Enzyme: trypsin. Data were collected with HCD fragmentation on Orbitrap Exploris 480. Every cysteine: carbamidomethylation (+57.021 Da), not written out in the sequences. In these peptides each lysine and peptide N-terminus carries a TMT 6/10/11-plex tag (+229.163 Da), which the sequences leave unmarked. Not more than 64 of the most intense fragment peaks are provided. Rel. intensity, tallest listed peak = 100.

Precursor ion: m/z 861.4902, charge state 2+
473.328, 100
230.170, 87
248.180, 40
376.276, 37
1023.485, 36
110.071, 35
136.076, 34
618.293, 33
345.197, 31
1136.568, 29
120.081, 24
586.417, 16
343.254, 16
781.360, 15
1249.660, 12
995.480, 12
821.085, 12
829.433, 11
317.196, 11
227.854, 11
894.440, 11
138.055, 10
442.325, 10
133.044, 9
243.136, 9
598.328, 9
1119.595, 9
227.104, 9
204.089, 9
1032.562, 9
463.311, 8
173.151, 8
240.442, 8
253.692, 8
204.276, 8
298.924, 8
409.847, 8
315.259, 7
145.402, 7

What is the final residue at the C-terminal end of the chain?
The residue is lysine (K).

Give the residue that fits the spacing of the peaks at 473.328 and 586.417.
The step is 113.089; leucine or isoleucine (L/I) has residue mass 113.084 and matches it.

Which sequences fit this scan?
{"DGTDYIEIIPK": "99%"}

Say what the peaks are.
[(136.076, "imm(Y)"), (230.170, "intact tag"), (243.136, "IE internal"), (345.197, "b1+"), (376.276, "y1+"), (473.328, "y2+"), (586.417, "y3+"), (618.293, "b4+"), (781.360, "b5+"), (894.440, "b6+"), (1023.485, "b7+"), (1136.568, "b8+"), (1249.660, "b9+")]

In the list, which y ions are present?
y1, y2 and y3.

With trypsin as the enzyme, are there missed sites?
Count: 0.

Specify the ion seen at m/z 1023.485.
The peak at m/z 1023.485 is b7+: the first 7 residues (DGTDYIE), charge 1+.

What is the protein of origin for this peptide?
Coagulation factor V (F5, P12259), residues 1518 to 1528.